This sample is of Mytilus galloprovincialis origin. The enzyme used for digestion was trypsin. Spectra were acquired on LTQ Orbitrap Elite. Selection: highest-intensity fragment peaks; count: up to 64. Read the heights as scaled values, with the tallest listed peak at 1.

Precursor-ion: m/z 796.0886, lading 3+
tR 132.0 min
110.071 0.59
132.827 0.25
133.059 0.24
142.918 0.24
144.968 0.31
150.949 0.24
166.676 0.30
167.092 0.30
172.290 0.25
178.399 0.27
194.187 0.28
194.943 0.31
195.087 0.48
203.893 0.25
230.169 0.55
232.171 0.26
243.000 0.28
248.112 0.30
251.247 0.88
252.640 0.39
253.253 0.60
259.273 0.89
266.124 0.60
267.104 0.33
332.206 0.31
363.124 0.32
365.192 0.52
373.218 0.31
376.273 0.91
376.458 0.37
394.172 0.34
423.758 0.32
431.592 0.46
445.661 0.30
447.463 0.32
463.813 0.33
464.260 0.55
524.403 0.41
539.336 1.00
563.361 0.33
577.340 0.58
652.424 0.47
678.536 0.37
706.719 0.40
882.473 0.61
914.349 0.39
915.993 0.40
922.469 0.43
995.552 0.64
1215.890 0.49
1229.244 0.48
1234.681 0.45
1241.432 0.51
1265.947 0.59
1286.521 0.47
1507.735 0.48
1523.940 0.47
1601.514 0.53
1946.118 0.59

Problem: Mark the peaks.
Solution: y1 +K(+229.16) (376.27), y2 +Y (539.34), y3 +L (652.42), y5 +DD (882.47), y6 +L (995.55), b2 +HG (195.09), b3 +A (266.12), b4 +V (365.19), b5 +V (464.26), b6 +L (577.34), b9 +SEE (922.47), b3-H2O (248.11), a2 (167.09), imm H (110.07), intact tag (230.17)

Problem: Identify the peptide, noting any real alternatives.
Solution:
- HGAVVLSEENLNQLDDLYK(+229.16): 99%

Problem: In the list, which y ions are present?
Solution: y1, y2, y3, y5 and y6.

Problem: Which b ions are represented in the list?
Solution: b2, b3, b4, b5, b6 and b9.

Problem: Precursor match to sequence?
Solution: With a calculated m/z of 796.0866, the error comes to +2.5 ppm.

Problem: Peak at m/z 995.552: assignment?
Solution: That's y6 at m/z 995.552, in other words the last 6 residues (LDDLYK), charge 1+.